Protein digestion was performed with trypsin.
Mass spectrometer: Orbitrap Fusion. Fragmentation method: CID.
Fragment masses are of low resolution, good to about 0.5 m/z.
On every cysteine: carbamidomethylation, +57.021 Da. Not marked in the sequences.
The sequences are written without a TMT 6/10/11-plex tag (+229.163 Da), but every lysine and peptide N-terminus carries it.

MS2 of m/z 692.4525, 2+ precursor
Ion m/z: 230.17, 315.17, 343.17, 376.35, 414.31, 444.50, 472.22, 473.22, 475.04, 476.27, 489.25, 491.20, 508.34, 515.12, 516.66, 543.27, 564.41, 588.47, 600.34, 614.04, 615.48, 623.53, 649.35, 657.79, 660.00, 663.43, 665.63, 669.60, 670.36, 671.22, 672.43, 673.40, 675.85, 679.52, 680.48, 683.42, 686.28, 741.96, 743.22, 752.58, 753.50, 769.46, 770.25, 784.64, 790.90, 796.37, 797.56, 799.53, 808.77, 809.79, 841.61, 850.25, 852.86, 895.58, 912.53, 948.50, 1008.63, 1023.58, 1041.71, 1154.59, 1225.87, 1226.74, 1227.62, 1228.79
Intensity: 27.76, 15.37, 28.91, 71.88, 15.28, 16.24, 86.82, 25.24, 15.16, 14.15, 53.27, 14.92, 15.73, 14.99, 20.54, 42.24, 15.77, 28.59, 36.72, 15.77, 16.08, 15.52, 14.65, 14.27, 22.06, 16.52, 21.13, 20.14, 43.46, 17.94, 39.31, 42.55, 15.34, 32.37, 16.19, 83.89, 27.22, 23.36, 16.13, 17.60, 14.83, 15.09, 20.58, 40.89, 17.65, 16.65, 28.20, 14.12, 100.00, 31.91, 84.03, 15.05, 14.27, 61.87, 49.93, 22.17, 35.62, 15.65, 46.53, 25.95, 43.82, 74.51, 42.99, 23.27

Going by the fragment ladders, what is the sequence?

Precursor at m/z 692.4525 and 2+, hence neutral mass 1382.890 Da.

Reading the y ions from the C-terminus, with water plus a proton (19.018) as the start:
y1 376.35: +357.33 = K(+229.16)
y2 489.25: +112.90 = L/I
y3 588.47: +99.22 = V
y5 784.64: +196.17 = a gap, perhaps P + V
y6 841.61: +56.97 = G
y7 912.53: +70.92 = A
y8 1041.71: +129.18 = E
How far from the last y ion to MH+? 342.19 = L/I with the terminal +229.16

b ions in order from the N-terminus, measured from a proton (1.007):
b1 343.17: +342.16 = L/I with the terminal +229.16
b2 472.22: +129.05 = E
b3 543.27: +71.05 = A
b4 600.34: +57.07 = G
b6 796.37: +196.03 = a gap, perhaps P + V
b7 895.58: +99.21 = V
b8 1008.63: +113.05 = L/I
How far from the last b ion to MH+ minus water? 357.26 = K(+229.16)

These singly charged ions give only part of the sequence: LEAG(196.03 Da)VLK. Any L could be I.

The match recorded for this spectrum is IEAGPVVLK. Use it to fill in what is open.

196.03 Da is PV, whose residues add up to 196.121.
Total: 1382.890 Da calculated, 1382.890 Da from the precursor.

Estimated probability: 99%
Marked peaks: 472.22 = b2, 841.61 = y6, 683.42 = precursor-H2O^2, 376.35 = y1, 895.58 = b7, 489.25 = y2, 912.53 = y7, 1041.71 = y8, 543.27 = b3, 784.64 = y5, 600.34 = b4, 1008.63 = b8, 343.17 = b1, 588.47 = y3, 473.22 = b2 13C, 796.37 = b6, 444.50 = a2, 1023.58 = y8-H2O, 315.17 = a1